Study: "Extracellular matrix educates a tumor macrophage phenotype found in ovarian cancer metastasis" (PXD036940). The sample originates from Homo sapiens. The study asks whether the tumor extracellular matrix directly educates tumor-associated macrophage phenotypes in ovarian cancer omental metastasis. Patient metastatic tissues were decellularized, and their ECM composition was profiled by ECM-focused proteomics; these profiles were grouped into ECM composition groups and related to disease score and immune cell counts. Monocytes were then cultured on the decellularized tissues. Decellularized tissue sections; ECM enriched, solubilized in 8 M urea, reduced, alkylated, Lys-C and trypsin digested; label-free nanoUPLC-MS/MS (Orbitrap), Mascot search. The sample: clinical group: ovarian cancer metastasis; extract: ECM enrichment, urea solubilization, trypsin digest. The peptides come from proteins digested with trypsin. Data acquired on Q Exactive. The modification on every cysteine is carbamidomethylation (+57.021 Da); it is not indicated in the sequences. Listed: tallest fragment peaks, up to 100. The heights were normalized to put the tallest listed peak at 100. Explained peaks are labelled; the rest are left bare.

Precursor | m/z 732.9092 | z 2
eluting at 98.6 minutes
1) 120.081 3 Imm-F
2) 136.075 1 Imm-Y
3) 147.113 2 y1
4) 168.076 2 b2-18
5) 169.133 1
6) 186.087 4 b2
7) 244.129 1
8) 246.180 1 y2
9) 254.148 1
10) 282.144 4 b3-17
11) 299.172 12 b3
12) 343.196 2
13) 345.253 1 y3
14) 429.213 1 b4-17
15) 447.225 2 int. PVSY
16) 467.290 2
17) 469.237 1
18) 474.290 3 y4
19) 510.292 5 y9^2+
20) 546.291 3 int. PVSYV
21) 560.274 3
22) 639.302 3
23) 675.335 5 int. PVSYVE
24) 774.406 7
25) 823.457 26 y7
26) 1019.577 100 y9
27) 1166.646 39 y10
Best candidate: QGIFPVSYVEVVK - confident
PTMs: none; Molecular formula: C70H109N15O19; Calculated mass: 1463.8024 Da; Precursor mass error: +1.0 ppm; Cleavages seen: 8 of 12; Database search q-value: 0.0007; Protein match: Sorbin and SH3 domain-containing protein 2 (SORBS2, O94875); Observed mass: 1463.804 Da; Order not shown by the fragments: Q1-G2, P5-V6, S7-V9